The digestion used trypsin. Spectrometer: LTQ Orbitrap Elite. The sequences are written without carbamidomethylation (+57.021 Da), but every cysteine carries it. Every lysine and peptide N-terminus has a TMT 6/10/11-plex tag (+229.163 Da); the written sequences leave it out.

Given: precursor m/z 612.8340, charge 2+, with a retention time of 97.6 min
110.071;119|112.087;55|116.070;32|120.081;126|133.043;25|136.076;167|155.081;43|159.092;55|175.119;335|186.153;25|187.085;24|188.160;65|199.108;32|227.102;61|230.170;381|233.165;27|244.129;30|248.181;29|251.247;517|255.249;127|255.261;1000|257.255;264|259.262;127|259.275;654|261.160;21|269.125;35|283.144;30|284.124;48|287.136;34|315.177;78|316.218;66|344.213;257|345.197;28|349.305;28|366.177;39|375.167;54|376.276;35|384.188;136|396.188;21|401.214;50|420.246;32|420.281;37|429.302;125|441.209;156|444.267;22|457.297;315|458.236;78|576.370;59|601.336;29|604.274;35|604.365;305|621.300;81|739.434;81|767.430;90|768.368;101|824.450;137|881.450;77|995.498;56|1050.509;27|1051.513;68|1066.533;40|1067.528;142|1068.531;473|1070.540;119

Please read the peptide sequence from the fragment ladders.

The neutral mass of the precursor (m/z 612.8340, 2+) is 1223.653 Da.

Stepping through the y ions from the C-terminus, beginning from water plus a proton (19.018):
y1 175.119: +156.101 = R
y3 401.214: +226.095 = possibly E + P
y4 458.236: +57.022 = G
y5 621.300: +163.064 = Y
y6 768.368: +147.068 = F
y7 881.450: +113.082 = L/I
The whole peptide (MH+) lies 343.21 above the last y ion, matching N with the terminal +229.16

b ladder as read from the N-terminus, with a proton (1.007) as the base:
b1 344.213: +343.206 = N with the terminal +229.16
b2 457.297: +113.084 = L/I
b3 604.365: +147.068 = F
b4 767.430: +163.065 = Y
b5 824.450: +57.020 = G
How far from the last b ion to MH+ minus water? 382.20 = a stretch that the mass alone does not identify

Sequence with mass gaps: NLFYG[gap 226.095]R. Leu and Ile weigh the same, so both are written L.

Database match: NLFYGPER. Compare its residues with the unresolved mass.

226.095 Da is PE, whose residues add up to 226.095.
Total: 1223.650 Da calculated, 1223.653 Da from the precursor.

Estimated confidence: almost certain
What each peak is:
immonium R-NH3 112.087
immonium F 120.081
immonium Y 136.076
y1 175.119
cleaved tag 230.170
int. GPE 284.124
y2-NH3 287.136
a1 316.218
b1 344.213
y3-NH3 384.188
y3 401.214
a2 429.302
y4-NH3 441.209
b2 457.297
y4 458.236
a3 576.370
y5-NH3 604.274
b3 604.365
y5 621.300
a4 739.434
b4 767.430
y6 768.368
b5 824.450
y7 881.450